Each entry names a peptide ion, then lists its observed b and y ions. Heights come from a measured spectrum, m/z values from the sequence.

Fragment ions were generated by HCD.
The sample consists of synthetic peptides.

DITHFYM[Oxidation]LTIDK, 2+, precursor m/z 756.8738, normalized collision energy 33
(147.113 747) <y1>
(229.118 371) <b2>
(262.140 999) <y2>
(330.166 164) <b3>
(375.224 291) <y3>
(462.700 144) <b7^2>
(467.225 430) <b4>
(476.271 284) <y4>
(569.766 120) <b9^2>
(589.356 109) <y5>
(592.294 488) <y9^2>
(614.293 445) <b5>
(642.818 364) <y10^2>
(699.360 43) <y11^2>
(736.391 61) <y6>
(777.357 254) <b6>
(899.454 298) <y7>
(924.392 251) <b7>
(1037.476 174) <b8>
(1046.523 366) <y8>
(1138.524 53) <b9>

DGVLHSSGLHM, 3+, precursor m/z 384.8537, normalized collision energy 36
(150.058 155) <y1>
(173.056 154) <b2>
(200.604 6) <y3^2>
(229.115 24) <y4^2>
(261.637 6) <b5^2>
(272.124 45) <b3>
(272.631 6) <y5^2>
(287.117 728) <y2>
(384.677 999) <y7^2>
(400.201 59) <y3>
(441.219 349) <y8^2>
(457.223 128) <y4>
(490.753 34) <y9^2>
(502.251 4) <b10^2>
(519.263 62) <y10^2>
(522.267 4) <b5>
(544.255 107) <y5>
(631.287 406) <y6>
(753.353 8) <b8>
(768.346 82) <y7>
(866.437 4) <b9>
(881.430 14) <y8>

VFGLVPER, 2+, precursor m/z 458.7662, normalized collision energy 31
(175.119 85) <y1>
(247.144 115) <b2>
(250.645 1) <y4^2>
(304.162 123) <y2>
(304.166 123) <b3>
(401.214 262) <y3>
(409.232 6) <y7^2>
(417.250 22) <b4>
(500.283 185) <y4>
(613.367 83) <y5>
(613.371 83) <b6>
(670.388 999) <y6>
(817.457 212) <y7>

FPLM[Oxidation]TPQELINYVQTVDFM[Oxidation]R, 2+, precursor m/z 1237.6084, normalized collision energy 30
(175.119 379) <y1>
(245.128 500) <b2>
(469.223 999) <y3>
(505.248 904) <b4>
(584.250 505) <y4>
(606.296 943) <b5>
(683.318 317) <y5>
(784.366 449) <y6>
(831.407 210) <b7>
(912.424 660) <y7>
(1011.493 266) <y8>
(1288.599 549) <y10>

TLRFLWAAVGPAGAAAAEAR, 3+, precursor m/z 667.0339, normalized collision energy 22
(175.119 23) <y1>
(215.139 14) <b2>
(246.156 52) <y2>
(375.199 50) <y3>
(409.240 15) <b6^2>
(442.733 999) <y10^2>
(444.758 101) <b7^2>
(446.236 127) <y4>
(471.244 778) <y11^2>
(480.277 344) <b8^2>
(517.273 181) <y5>
(520.778 169) <y12^2>
(529.811 227) <b9^2>
(556.296 44) <y13^2>
(558.322 344) <b10^2>
(588.310 251) <y6>
(591.815 27) <y14^2>
(606.848 61) <b11^2>
(631.393 37) <b5>
(642.367 92) <b12^2>
(659.347 161) <y7>
(670.877 105) <b13^2>
(684.855 16) <y15^2>
(706.396 122) <b14^2>
(716.369 465) <y8>
(741.397 18) <y16^2>
(741.914 78) <b15^2>
(777.433 65) <b16^2>
(787.406 81) <y9>
(817.472 58) <b6>
(877.473 32) <b18^2>
(884.458 708) <y10>
(888.509 106) <b7>
(892.981 17) <y18^2>
(941.480 595) <y11>
(959.546 448) <b8>
(1040.548 83) <y12>
(1058.615 521) <b9>
(1115.636 472) <b10>

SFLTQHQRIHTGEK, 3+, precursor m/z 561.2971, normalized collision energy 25
(147.113 58) <y1>
(235.108 285) <b2>
(333.177 16) <y3>
(348.192 58) <b3>
(420.738 22) <y7^2>
(434.225 33) <y4>
(449.239 17) <b4>
(484.767 58) <y8^2>
(499.762 21) <b8^2>
(553.297 111) <y9^2>
(556.304 28) <b9^2>
(571.283 16) <y5>
(617.326 101) <y10^2>
(667.850 555) <y11^2>
(675.357 16) <b11^2>
(684.367 26) <y6>
(714.357 12) <b6>
(724.392 999) <y12^2>
(768.389 73) <b13^2>
(797.926 30) <y13^2>

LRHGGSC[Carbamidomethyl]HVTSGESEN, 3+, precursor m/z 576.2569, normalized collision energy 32
(133.061 999) <y1>
(262.103 32) <y2>
(270.192 64) <b2>
(349.135 15) <y3>
(407.251 36) <b3>
(453.212 501) <b8^2>
(464.273 11) <b4>
(502.746 391) <b9^2>
(553.270 258) <b10^2>
(596.786 174) <b11^2>
(608.326 35) <b6>
(625.296 265) <b12^2>
(689.818 809) <b13^2>
(733.334 406) <b14^2>
(768.357 101) <b7>
(797.855 278) <b15^2>
(905.416 153) <b8>
(1004.484 224) <b9>
(1105.532 37) <b10>

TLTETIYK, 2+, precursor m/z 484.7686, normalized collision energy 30
(147.113 77) <y1>
(215.139 249) <b2>
(310.176 255) <y2>
(316.187 14) <b3>
(423.260 54) <y3>
(434.245 8) <y7^2>
(445.229 88) <b4>
(524.308 127) <y4>
(653.350 111) <y5>
(754.398 999) <y6>
(867.482 64) <y7>

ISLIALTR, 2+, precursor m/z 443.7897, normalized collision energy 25
(175.119 25) <y1>
(201.123 413) <b2>
(276.167 59) <y2>
(287.190 22) <y5^2>
(314.207 203) <b3>
(343.732 122) <y6^2>
(387.248 14) <y7^2>
(389.251 182) <y3>
(427.292 55) <b4>
(460.288 999) <y4>
(498.329 24) <b5>
(573.372 760) <y5>
(611.413 5) <b6>
(686.456 752) <y6>
(773.488 751) <y7>

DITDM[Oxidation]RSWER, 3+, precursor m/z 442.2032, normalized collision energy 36
(175.119 999) <y1>
(229.118 166) <b2>
(304.162 111) <y2>
(330.166 13) <b3>
(367.191 173) <y5^2>
(440.708 522) <y6^2>
(490.241 198) <y3>
(498.222 108) <y7^2>
(548.746 336) <y8^2>
(577.273 517) <y4>